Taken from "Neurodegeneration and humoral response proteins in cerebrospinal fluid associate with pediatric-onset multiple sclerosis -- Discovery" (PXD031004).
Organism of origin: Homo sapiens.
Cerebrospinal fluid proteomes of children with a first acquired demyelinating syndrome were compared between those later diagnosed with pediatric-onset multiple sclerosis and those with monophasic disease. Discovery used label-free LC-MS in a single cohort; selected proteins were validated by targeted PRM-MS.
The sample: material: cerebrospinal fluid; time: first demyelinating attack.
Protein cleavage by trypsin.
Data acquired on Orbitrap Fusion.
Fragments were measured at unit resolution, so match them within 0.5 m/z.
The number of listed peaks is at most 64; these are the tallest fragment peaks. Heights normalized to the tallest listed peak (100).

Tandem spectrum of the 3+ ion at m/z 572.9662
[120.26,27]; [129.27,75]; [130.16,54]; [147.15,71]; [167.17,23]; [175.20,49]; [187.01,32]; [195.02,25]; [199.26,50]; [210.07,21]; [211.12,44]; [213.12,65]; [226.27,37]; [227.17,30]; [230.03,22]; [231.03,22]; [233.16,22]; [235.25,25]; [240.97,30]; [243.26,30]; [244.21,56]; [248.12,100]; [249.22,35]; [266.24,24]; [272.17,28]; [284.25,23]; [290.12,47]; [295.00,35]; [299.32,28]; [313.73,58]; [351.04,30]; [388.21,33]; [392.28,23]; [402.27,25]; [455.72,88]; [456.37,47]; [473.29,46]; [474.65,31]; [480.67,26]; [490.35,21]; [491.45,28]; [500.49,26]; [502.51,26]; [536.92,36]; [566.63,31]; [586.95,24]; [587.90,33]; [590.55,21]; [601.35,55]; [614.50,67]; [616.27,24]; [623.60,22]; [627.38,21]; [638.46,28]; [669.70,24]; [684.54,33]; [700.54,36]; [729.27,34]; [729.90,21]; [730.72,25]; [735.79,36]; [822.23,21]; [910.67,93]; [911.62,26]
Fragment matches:
mz,ion
175.20,y1 +R
402.27,y3 +VK
473.29,y4 +A
601.35,y5 +Q
700.54,y6 +V
272.17,y7 3+ +L
910.67,y8 +P
455.72,y8 2+
614.50,y11 2+ +GPY
735.79,y13 2+ +NQ
248.12,b2 +SC(+57.02)
490.35,b4 +NQ
230.03,b2-H2O
500.49,b9-H2O 2+
616.27,a6
911.62,y8 M+1
Call: SC(+57.02)NQGPYPLVQAVKR (almost certain, 99%)
Monoisotopic mass: 1715.8777 Da
Mass error: -0.6 ppm
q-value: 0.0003
From protein: Chitinase-3-like protein 2 (CHI3L2, Q15782)
Position in protein: 371-385
Species: Homo sapiens
Precursor neutral mass: 1715.877 Da